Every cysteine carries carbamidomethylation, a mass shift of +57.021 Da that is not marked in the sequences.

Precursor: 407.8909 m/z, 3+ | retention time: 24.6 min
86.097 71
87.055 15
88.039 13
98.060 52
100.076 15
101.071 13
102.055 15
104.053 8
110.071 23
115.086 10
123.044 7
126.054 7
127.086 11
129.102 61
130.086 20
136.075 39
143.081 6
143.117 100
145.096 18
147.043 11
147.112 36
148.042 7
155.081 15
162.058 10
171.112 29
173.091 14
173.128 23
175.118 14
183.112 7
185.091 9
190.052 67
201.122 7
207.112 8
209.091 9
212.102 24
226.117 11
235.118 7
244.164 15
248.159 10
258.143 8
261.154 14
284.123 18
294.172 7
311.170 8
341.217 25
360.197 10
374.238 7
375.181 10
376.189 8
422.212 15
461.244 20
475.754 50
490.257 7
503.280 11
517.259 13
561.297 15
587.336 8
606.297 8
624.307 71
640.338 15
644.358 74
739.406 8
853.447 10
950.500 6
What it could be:
* ATVPNVHVQEK [confident]
Precursor mass error: -0.4 ppm; Intensity explained: 29%; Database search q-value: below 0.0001; Protein: Desmoglein 2 (LOC115573164, A0A671Y448); Species: Sparus aurata; Measured neutral mass: 1220.651 Da; Residues whose order the peaks leave open: A1-T2, V8-E10
Fragment matches:
- y1-H2O, 129.102
- y8 2+, 475.754
- y1, 147.112
- immonium H, 110.071
- y1-NH3, 130.086
- a2, 145.096
- immonium E, 102.055
- b2-H2O, 155.081
- a3, 244.164
- immonium N, 87.055
- y5, 640.338
- b2, 173.091
- immonium Q, 101.071
- y4, 503.280
- b7 2+, 360.197
- y7, 853.447
- y6, 739.406
- VPN internal, 311.170
- y2-H2O, 258.143
- y8, 950.500

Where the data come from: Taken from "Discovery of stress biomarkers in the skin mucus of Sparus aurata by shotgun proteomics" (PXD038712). Origin (species): Sparus aurata. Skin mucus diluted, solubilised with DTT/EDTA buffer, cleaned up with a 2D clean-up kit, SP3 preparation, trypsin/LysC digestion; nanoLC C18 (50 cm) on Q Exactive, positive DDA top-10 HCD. enzyme=trypsin. The spectra were recorded on Q Exactive.